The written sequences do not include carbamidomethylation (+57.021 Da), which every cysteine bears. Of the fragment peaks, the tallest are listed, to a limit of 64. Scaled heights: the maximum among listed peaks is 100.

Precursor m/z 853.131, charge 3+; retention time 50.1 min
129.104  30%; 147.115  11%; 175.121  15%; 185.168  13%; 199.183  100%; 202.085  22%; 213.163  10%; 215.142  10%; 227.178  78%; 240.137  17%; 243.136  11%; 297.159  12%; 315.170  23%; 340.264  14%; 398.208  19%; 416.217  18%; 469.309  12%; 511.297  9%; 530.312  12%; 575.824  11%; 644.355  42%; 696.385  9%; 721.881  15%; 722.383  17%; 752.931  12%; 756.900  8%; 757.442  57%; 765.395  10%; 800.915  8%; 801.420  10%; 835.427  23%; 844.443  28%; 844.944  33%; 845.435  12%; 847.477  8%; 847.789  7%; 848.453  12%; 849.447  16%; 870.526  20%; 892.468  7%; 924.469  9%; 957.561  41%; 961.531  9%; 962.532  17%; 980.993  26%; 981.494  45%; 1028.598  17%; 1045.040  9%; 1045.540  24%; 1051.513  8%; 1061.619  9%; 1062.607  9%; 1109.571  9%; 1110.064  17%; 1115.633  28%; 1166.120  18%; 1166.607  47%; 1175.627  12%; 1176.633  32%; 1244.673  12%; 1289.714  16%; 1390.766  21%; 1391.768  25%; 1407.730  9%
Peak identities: a2 199.183; b2 227.178; y6 757.442; y17++ iso1 981.494; y5 644.355; y8 957.561; y10 1115.633; y17++ 980.993; b15-H2O++ 835.427; y7 870.526; b12++ iso1 722.383; y19++ iso1 1110.064; y9 1028.598; b12++ 721.881; y1 175.121; b3 340.264; b4 469.309; y4 530.312; y11 1244.673; b10++ 575.824; int(IE) 243.136; b14++ iso1 801.420; int(IE-CO) 215.142; b13++ 765.395; y12 1407.730; y19++ 1109.571; y18++ 1045.040; b14++ 800.915; b16-NH3++ 892.468
Candidate sequences:
1. LIIEKPFGHDYESASILNNQIR | almost certain
Modifications: none
Elemental formula: C115H181N31O35
Theoretical neutral mass: 2556.3336 Da
Explained intensity: 54%
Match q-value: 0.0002
Protein match: Glucose-6-phosphate 1-dehydrogenase (zwf, A0AAW9JP76)
Position in protein: 145-166

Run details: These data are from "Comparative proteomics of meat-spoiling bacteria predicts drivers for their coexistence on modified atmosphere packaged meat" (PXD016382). Experimental condition: material: bacterial cells; medium: meat simulation medium; time: exponential growth phase. The enzyme used for digestion was trypsin. Spectra were acquired by HCD fragmentation; the instrument was Q Exactive HF-X.